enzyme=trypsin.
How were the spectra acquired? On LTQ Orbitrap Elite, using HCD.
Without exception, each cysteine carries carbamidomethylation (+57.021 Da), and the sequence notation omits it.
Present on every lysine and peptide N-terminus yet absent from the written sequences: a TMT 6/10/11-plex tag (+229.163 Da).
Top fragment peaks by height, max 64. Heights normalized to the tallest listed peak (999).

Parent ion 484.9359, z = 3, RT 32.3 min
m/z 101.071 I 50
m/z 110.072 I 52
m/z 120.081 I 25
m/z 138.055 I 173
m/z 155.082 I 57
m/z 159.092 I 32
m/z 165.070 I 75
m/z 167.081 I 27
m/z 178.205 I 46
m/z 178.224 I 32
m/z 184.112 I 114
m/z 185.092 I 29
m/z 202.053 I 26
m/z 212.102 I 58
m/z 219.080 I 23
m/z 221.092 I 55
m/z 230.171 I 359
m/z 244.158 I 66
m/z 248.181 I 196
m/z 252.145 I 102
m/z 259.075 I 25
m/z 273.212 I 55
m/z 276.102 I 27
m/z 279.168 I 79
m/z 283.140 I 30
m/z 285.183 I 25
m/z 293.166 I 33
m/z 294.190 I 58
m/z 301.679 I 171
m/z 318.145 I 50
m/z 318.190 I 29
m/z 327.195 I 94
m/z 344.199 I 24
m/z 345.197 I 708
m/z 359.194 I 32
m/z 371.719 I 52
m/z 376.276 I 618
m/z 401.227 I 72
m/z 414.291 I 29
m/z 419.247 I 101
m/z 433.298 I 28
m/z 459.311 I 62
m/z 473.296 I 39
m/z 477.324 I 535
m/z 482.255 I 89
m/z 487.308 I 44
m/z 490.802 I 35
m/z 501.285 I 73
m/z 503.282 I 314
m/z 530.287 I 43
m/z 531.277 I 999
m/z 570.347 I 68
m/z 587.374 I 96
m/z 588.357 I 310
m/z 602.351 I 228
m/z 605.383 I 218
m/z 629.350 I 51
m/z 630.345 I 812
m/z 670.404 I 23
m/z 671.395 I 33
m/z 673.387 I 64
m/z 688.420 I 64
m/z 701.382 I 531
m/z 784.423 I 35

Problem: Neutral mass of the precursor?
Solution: 1451.786 Da, the result of (m/z minus 1.00728) times 3.

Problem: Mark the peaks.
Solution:
* 376.276 = y1
* 477.324 = y2
* 605.383 = y3
* 345.197 = b1
* 531.277 = b2
* 630.345 = b3
* 701.382 = b4
* 459.311 = y2-H2O
* 587.374 = y3-H2O
* 588.357 = y3-NH3
* 294.190 = y3-H2O(2+)
* 688.420 = y4-CH4SO
* 784.423 = b5-CH4SO
* 503.282 = a2
* 602.351 = a3
* 673.387 = a4
* 219.080 = int. AM(+15.99)
* 276.102 = int. M(+15.99)Q
* 101.071 = Q immonium
* 159.092 = W immonium
* 230.171 = tag ion

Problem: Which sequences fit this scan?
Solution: DWVAM(+15.99)QTK 0.99